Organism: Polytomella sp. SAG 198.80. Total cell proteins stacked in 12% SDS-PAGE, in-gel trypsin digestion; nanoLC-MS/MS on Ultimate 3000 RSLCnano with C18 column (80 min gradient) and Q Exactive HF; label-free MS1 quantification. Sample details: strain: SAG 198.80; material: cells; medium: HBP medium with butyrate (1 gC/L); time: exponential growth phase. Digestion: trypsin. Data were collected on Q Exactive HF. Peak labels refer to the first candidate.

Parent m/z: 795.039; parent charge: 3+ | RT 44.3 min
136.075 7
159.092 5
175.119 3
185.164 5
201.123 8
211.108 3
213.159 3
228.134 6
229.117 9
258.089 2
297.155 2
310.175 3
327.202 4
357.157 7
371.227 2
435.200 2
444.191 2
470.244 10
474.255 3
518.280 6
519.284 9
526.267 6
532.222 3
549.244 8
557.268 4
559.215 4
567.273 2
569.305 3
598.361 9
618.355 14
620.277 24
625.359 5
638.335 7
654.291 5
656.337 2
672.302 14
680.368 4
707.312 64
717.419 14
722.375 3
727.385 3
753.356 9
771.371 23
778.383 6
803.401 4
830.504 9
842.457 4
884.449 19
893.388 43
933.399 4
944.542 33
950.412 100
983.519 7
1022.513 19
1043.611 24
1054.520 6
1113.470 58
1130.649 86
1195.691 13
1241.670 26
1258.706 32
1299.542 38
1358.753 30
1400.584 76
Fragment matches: y8 at 950.412 | y12 at 1400.584 | y6 at 707.312 | y9 at 1113.470 | y7 at 893.388 | y11 at 1299.542 | y5 at 620.277 | b7 at 771.371 | b8 at 884.449 | b6 at 672.302 | int. PC(cam)VL at 470.244 | b7-H2O at 753.356 | y4 at 549.244 | int. VT at 201.123 | int. PC(cam)V at 357.157 | b9 at 983.519 | Y immonium at 136.075 | W immonium at 159.092 | a2 at 185.164 | b6-H2O at 654.291 | y8-NH3 at 933.399 | y1 at 175.119 | y4-NH3 at 532.222 | b3-H2O at 310.175 | b2 at 213.159 | y3 at 435.200 | int. LVTG at 371.227 | int. PC(cam) at 258.089 | int. SPC(cam)V at 444.191
Peptide call: IVDSPC(cam)VLVTGEYGWSANMER (confident)
Elemental formula: C103H159N27O34S2
Calculated monoisotopic mass: 2382.0984 Da
Share of listed intensity explained: 57%
Backbone bonds with an ion: 14 of 20
Observed mass: 2382.095 Da
Stretches of unproven order: I1-V2, D3-C6, G11-E12, M19-E20